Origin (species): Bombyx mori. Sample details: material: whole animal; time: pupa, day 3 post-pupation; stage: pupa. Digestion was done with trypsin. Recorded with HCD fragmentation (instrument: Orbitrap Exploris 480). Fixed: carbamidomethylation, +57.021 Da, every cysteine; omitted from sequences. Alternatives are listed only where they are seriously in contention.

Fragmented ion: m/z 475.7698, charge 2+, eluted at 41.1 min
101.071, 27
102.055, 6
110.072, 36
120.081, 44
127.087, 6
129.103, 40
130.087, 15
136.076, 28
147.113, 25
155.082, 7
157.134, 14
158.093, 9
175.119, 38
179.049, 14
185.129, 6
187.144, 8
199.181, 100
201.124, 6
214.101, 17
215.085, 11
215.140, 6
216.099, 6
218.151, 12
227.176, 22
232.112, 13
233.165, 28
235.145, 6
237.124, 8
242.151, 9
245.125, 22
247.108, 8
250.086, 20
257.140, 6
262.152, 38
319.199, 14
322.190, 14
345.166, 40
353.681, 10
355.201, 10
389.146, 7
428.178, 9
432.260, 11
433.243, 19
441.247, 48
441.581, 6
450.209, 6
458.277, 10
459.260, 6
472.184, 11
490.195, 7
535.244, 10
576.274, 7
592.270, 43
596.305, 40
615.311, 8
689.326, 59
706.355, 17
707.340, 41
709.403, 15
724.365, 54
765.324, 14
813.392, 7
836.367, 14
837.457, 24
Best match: LLQYNTAK
Probability: 99%
Molecular formula: C43H71N11O13 | Precursor mass error: +1.9 ppm | Bond coverage: 7 of 7 | Protein match: Strictosidine synthase conserved region domain-containing protein (A0A8R2APC6) | Observed mass: 949.525 Da | Stretches of unproven order: none
Assigned peaks: imm(Q) = 101.071, y1-H2O+ = 129.103, y1-NH3+ = 130.087, imm(Y) = 136.076, y1+ = 147.113, a2+ = 199.181, y2-NH3+ = 201.124, y2+ = 218.151, b2+ = 227.176, y3+ = 319.199, y6-H2O++ = 353.681, y4+ = 433.243, y5+ = 596.305, b5-NH3+ = 615.311, y6-H2O+ = 706.355, y6-NH3+ = 707.340, y6+ = 724.365, y7+ = 837.457